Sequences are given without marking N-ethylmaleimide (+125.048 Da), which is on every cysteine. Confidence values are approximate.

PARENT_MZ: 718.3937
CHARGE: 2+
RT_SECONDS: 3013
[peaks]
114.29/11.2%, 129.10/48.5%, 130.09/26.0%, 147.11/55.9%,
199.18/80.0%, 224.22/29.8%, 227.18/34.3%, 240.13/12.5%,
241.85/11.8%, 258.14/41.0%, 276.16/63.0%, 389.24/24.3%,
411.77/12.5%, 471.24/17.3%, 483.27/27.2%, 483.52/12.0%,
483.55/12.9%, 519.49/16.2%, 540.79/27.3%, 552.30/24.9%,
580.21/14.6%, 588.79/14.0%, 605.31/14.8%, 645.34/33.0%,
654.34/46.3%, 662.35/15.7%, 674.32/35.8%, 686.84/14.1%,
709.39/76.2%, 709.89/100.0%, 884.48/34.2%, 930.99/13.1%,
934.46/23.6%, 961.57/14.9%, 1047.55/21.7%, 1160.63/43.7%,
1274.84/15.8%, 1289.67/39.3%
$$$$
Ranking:
1) IIEDRKEYIEK (prob. 0.99)
Molecular formula: C64H106N16O21 | Calculated monoisotopic mass: 1434.7718 Da | Error: +0.7 ppm | Intensity explained: 72% | Bond coverage: 7 of 10 | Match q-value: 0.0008 | Source protein: Eukaryotic translation initiation factor 3 subunit A (eIF3a, Q9VN25) | Protein's organism: Drosophila melanogaster | Precursor neutral mass: 1434.773 Da
What each peak is: 129.10 = y1-H2O | 130.09 = y1-NH3 | 147.11 = y1 | 199.18 = a2 | 227.18 = b2 | 258.14 = y2-H2O | 276.16 = y2 | 389.24 = y3 | 471.24 = b4 | 483.27 = y7++ | 540.79 = y8++ | 552.30 = y4 | 605.31 = y9++ | 645.34 = b10++ | 709.39 = precursor-H2O++ | 709.89 = precursor-H2O++ isotope | 884.48 = b7 | 1047.55 = b8 | 1160.63 = b9 | 1289.67 = b10

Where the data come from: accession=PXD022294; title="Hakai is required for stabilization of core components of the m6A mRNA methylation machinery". Sampled organism(s): Drosophila melanogaster. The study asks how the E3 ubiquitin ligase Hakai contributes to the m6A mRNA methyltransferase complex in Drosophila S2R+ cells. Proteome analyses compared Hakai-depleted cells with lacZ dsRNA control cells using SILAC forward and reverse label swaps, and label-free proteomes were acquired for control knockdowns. Sample conditions: strain: S2R+; material: cells; genotype: control knockdown (lacZ dsRNA). The peptides result from digestion with trypsin. Acquired on Q Exactive Plus with HCD.